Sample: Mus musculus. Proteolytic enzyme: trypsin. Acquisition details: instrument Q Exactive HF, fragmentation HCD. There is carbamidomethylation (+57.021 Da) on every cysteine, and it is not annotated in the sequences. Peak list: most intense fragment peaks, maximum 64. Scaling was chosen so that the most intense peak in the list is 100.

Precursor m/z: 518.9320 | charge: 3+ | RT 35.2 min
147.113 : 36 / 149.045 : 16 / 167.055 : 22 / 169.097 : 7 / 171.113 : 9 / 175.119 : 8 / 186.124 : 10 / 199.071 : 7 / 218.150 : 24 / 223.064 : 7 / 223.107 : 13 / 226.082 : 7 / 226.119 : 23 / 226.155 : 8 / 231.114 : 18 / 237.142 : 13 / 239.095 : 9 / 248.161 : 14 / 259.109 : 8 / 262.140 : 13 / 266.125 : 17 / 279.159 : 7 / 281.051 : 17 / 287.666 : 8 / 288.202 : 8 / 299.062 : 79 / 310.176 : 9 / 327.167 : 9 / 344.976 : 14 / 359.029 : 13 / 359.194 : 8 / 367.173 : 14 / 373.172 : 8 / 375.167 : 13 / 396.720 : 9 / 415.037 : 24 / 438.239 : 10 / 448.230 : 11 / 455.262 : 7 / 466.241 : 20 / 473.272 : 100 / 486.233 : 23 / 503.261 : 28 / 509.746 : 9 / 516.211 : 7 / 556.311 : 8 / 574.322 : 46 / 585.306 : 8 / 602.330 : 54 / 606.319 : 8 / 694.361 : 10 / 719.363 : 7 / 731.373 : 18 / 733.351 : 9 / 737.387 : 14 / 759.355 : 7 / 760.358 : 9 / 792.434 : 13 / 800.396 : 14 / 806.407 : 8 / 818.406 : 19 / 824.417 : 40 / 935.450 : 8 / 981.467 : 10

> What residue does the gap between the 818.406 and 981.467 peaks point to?
With a residue mass of 163.063, tyrosine (Y) matches the gap of 163.061.

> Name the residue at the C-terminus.
K, lysine.

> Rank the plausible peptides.
KPYNVESYTPQTK
How sure: 99%
Lower-ranked matches: none close

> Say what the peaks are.
147.11 y1 | 248.16 y2 | 473.27 y4 | 237.14 y4++ | 574.32 y5 | 287.67 y5++ | 737.39 y6 | 824.42 y7 | 226.16 b2 | 503.26 b4 | 602.33 b5 | 731.37 b6 | 818.41 b7 | 981.47 b8 | 359.19 y3-NH3 | 455.26 y4-H2O | 556.31 y5-H2O | 719.36 y6-H2O | 806.41 y7-H2O | 935.45 y8-H2O | 486.23 b4-NH3 | 585.31 b5-NH3 | 800.40 b7-H2O | 226.12 int PQ | 327.17 int TPQ | 375.17 int PYN

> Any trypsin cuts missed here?
None present.

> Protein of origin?
Complement component C8 beta chain (C8b, Q8BH35), residues 211 to 223.